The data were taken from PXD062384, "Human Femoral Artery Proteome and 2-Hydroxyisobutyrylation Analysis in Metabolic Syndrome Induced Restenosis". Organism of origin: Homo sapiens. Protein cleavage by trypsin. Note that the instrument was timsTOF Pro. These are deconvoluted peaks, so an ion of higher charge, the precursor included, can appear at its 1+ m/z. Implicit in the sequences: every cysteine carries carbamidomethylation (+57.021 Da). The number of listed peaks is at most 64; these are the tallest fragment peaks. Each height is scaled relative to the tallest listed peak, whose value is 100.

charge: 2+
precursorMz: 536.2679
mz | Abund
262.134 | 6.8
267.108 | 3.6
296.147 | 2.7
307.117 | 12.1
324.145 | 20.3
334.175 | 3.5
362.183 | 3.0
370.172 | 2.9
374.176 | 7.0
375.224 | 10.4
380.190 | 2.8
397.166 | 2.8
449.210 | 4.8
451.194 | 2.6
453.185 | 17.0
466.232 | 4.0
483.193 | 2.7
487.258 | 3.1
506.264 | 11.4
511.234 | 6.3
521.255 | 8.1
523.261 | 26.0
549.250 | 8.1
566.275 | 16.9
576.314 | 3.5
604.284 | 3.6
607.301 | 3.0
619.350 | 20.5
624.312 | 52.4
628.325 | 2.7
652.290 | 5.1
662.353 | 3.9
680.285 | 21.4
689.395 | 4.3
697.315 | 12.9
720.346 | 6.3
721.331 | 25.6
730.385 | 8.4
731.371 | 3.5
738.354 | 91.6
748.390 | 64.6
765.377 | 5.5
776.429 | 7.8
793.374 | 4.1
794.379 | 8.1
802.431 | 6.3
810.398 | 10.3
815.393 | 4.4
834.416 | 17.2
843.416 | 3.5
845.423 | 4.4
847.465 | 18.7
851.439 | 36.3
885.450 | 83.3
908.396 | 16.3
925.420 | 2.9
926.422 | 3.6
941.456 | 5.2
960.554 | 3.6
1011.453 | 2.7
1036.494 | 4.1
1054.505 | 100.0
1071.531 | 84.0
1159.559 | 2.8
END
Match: WHELMLDK (99%)
PTMs: none | Calculated monoisotopic mass: 1070.5219 Da | Intensity explained: 41% | Bonds covered: 7 of 7 | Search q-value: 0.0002 | Source protein: Acid ceramidase (ASAH1, Q13510) | Residues: 62-69 | Observed mass: 1070.521 Da | Order not fixed by the main ion series: none
Fragment annotation: 296.147 -> a2, 324.145 -> b2, 362.183 -> int(HEL-18), 374.176 -> int(ELM), 375.224 -> y3, 380.190 -> int(HEL), 453.185 -> b3, 487.258 -> int(ELML), 506.264 -> y4, 511.234 -> int(HELM), 566.275 -> b4, 619.350 -> y5, 697.315 -> b5, 730.385 -> y6-18, 731.371 -> y6-17, 748.390 -> y6, 810.398 -> b6, 885.450 -> y7, 925.420 -> b7, 1071.531 -> precursor